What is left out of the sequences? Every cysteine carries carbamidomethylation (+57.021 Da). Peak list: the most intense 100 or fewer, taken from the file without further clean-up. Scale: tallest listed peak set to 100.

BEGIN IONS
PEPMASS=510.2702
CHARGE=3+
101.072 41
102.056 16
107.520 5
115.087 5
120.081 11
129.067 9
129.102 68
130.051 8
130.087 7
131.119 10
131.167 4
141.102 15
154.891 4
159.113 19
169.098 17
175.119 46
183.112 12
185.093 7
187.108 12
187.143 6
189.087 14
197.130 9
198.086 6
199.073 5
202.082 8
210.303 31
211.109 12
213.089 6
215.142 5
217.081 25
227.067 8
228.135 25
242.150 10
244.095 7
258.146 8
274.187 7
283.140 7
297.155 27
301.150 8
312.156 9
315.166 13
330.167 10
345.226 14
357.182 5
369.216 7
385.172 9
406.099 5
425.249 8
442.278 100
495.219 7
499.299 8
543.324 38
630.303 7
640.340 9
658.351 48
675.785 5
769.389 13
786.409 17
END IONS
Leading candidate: INSVSELQDTPAVR, very high
Mods: none
Elemental formula: C64H109N19O24
Monoisotopic mass: 1527.7893 Da
Mass error: -0.3 ppm
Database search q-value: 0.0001
Source protein: Large ribosomal subunit protein uL30 (rpmD, Q0K637)
Protein positions: 33-46
Residues the ladder does not order: I1-N2, V4-E6
Annotation: [(175.119, "y1"), (274.187, "y2"), (345.226, "y3"), (442.278, "y4"), (543.324, "y5"), (658.351, "y6"), (786.409, "y7"), (228.135, "b2"), (315.166, "b3"), (630.303, "b6"), (425.249, "y4-17"), (640.340, "y6-18"), (769.389, "y7-17"), (211.109, "b2-17"), (297.155, "b3-18"), (141.102, "internal PA-28"), (159.113, "internal SV-28"), (169.098, "internal PA"), (187.108, "internal SV"), (189.087, "internal SE-28"), (199.073, "internal SE-18"), (202.082, "internal NS"), (217.081, "internal SE"), (242.150, "internal LQ"), (244.095, "internal QD"), (283.140, "internal NSV-18"), (301.150, "internal NSV"), (312.156, "internal SEL-18"), (330.167, "internal SEL"), (369.216, "internal TPAV"), (385.172, "internal DTPA"), (101.072, "imm Q"), (102.056, "imm E")]

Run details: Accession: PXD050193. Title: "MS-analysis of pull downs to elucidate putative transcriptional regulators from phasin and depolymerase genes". organism=Cupriavidus necator H16. The sample: strain: Re2058/pCB113 (derived from H16); material: promoter pull-down eluate from crude protein extract; medium: mineral salts medium with canola oil and urea; treatment: promoter DNA pull-down. Digested with trypsin. Measurements were performed with Q Exactive HF as the instrument. These are deconvoluted peaks, so an ion of higher charge, the precursor included, can appear at its 1+ m/z.